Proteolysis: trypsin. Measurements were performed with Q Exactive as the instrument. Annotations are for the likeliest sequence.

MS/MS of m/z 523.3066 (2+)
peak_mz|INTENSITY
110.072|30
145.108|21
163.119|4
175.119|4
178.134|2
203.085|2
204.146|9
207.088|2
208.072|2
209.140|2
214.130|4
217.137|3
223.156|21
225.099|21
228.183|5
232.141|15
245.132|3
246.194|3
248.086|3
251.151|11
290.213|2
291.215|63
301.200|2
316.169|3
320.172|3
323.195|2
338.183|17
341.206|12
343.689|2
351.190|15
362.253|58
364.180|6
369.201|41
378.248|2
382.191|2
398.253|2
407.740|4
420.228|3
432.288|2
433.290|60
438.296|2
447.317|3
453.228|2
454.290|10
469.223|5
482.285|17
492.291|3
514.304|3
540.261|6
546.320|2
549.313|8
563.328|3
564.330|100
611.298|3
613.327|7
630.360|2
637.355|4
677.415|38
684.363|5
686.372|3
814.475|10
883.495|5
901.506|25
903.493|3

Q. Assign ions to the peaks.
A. 110.072 (H immonium) | 145.108 (intact tag) | 203.085 (MA internal) | 204.146 (a1) | 217.137 (IM-CO internal) | 223.156 (HI-CO internal) | 232.141 (b1) | 245.132 (IM internal) | 251.151 (HI internal) | 291.215 (y1) | 316.169 (IMA internal) | 341.206 (a2) | 351.190 (b2-H2O) | 362.253 (y2) | 369.201 (b2) | 382.191 (HIM internal) | 407.740 (y6 2+) | 433.290 (y3) | 453.228 (HIMA internal) | 454.290 (a3) | 482.285 (b3) | 514.304 (parent-H2O 2+) | 546.320 (y4-H2O) | 564.330 (y4) | 613.327 (b4) | 677.415 (y5) | 684.363 (b5) | 814.475 (y6)

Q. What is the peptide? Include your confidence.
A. [iTRAQ4plex]-SHIMAAK[iTRAQ4plex], probability 0.99